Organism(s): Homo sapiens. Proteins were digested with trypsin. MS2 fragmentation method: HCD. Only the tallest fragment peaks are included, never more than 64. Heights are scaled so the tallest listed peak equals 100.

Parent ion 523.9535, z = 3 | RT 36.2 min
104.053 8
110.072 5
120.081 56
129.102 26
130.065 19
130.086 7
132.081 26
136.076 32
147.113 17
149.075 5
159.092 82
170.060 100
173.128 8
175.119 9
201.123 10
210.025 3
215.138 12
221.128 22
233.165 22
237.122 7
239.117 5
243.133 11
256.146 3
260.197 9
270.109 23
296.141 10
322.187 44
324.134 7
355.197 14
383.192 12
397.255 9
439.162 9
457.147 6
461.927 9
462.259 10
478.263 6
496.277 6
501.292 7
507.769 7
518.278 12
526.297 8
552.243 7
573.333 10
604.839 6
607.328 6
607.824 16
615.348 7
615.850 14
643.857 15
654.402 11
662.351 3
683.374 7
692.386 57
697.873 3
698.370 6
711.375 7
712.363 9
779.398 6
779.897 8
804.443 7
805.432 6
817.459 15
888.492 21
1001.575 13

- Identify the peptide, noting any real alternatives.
  WPGDILAYKEHLK 0.99

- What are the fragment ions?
  110.072 (imm H) | 129.102 (y1-H2O) | 130.086 (y1-NH3) | 136.076 (imm Y) | 147.113 (y1) | 159.092 (imm W) | 256.146 (a2) | 260.197 (y2) | 270.109 (internal PGD) | 383.192 (internal PGDI) | 397.255 (y3) | 461.927 (y12^3) | 462.259 (y12^3 isotope) | 496.277 (internal PGDIL) | 501.292 (y8^2) | 518.278 (precursor-NH3^3) | 526.297 (y4) | 615.348 (y10^2) | 643.857 (y11^2) | 683.374 (y12-H2O^2) | 692.386 (y12^2) | 817.459 (y6) | 888.492 (y7) | 1001.575 (y8)